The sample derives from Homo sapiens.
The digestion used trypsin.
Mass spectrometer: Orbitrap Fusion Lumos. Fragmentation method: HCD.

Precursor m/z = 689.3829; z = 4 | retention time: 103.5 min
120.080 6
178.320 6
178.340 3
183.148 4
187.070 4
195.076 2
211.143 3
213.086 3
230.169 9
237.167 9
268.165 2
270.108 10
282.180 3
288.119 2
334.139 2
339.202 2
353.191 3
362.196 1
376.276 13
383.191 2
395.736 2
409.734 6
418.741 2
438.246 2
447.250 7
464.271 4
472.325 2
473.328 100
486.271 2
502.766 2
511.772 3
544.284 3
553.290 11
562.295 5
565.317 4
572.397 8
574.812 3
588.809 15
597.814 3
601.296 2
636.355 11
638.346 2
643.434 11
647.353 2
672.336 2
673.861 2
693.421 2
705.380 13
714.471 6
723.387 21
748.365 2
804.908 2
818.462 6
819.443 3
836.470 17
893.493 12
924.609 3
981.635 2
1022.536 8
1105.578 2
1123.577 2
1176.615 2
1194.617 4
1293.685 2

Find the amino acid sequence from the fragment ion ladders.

Precursor m/z 689.3829, charge 4+, neutral mass 2753.502 Da.

y ladder, starting at 19.018 for water plus a proton, read from the C-terminus:
y1 376.276: +357.258 = K(+229.16)
y2 473.328: +97.052 = P
y3 572.397: +99.069 = V
y4 643.434: +71.037 = A
y5 714.471: +71.037 = A
y7 924.609: +210.138 = possibly L/I + P (order not shown)
y8 981.635: +57.026 = G
End of the y ladder to MH+: 1772.87 = a gap that this step does not resolve

The b-ion series, read from the N-terminus, with a start of 1.007 (one proton):
b2 464.271: +463.264 = possibly A + Y, or F + S, or H + P, after taking off the terminal +229.16 (order not shown)
b3 565.317: +101.046 = T
b4 636.355: +71.038 = A
b5 723.387: +87.032 = S
b6 836.470: +113.083 = L/I
b7 893.493: +57.023 = G
b8 1022.536: +129.043 = E
b9 1123.577: +101.041 = T
b10 1194.617: +71.040 = A
b11 1293.685: +99.068 = V

The complement of y 981.635 lies 480.20 from b 1293.685: a gap that this step does not resolve

The steps fix [463.264 Da]TASLGETAV[480.20 Da]G[210.138 Da]AAVPK(tmt), where a mass stands for residues that they leave open. Leu and Ile weigh the same, so both are written L.

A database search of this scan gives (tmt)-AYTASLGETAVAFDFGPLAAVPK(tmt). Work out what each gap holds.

463.264 Da is (tmt)-AY, whose residues add up to 463.263.
480.20 Da is AFDF, whose residues add up to 480.201.
210.138 Da is PL, whose residues add up to 210.137.
Peptide mass: 2753.505 Da (calculated).

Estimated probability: 99%
Fragment assignments:
mz,ion
120.080,imm(F)
183.148,PL-CO internal
187.070,GE internal
211.143,PL internal
230.169,cleaved tag
237.167,y2²⁺
268.165,GPL internal
270.108,GET-H2O internal
282.180,PLA internal
288.119,GET internal
334.139,AFD internal
339.202,GPLA internal
376.276,y1
464.271,b2
473.328,y2
565.317,b3
572.397,y3
636.355,b4
643.434,y4
705.380,b5-H2O
714.471,y5
723.387,b5
818.462,b6-H2O
836.470,b6
893.493,b7
924.609,y7
981.635,y8
1022.536,b8
1105.578,b9-H2O
1123.577,b9
1176.615,b10-H2O
1194.617,b10
1293.685,b11